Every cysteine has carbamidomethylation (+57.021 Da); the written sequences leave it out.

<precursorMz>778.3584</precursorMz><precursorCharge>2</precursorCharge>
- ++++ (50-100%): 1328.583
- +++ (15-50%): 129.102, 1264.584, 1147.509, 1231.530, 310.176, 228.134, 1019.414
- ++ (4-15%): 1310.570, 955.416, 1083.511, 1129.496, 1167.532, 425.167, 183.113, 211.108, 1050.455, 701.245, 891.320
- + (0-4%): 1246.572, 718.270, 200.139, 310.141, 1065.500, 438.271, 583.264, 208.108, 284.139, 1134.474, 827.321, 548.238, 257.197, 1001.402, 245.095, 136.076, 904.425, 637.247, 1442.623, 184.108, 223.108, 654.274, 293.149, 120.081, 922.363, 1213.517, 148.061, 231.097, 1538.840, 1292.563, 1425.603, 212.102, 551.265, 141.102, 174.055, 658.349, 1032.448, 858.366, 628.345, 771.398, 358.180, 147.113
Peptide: INPPDDM(ox)EW(kyn)KKY
Reliability: 0.90
Modifications: oxidation on M7 and oxidation to kynurenine on W9; Elemental formula: C69H102N16O23S; Precursor mass error: -0.1 ppm; Backbone bonds with an ion: 8 of 11; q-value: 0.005; Taxon: Homo sapiens; Neutral mass: 1554.702 Da
Matched peaks: 1328.583 -> y10, 1264.584 -> y10-CH4SO, 1231.530 -> y9, 310.176 -> y2, 228.134 -> b2, 1310.570 -> y10-H2O, 1167.532 -> y9-CH4SO, 425.167 -> internal PPDD, 211.108 -> b2-NH3, 701.245 -> internal PPDDM(ox)E, 200.139 -> a2, 310.141 -> internal PPD, 438.271 -> y3, 1134.474 -> y8, 257.197 -> internal KK, 136.076 -> imm Y, 904.425 -> y6, 1442.623 -> y11, 184.108 -> internal NP-CO, 293.149 -> y2-NH3, 1213.517 -> y9-H2O, 1425.603 -> y11-NH3, 212.102 -> internal NP, 628.345 -> y4

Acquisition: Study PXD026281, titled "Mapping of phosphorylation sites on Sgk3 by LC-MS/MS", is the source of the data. The sample was taken from Homo sapiens. Recorded for this sample: strain: HEK 293T cells (expression host); material: purified recombinant Sgk3 protein; extract: GluC digest. The peptides come from proteins digested with Glu-C. The spectra were recorded on Q Exactive. Note that fragments of known charge are reported as if singly charged.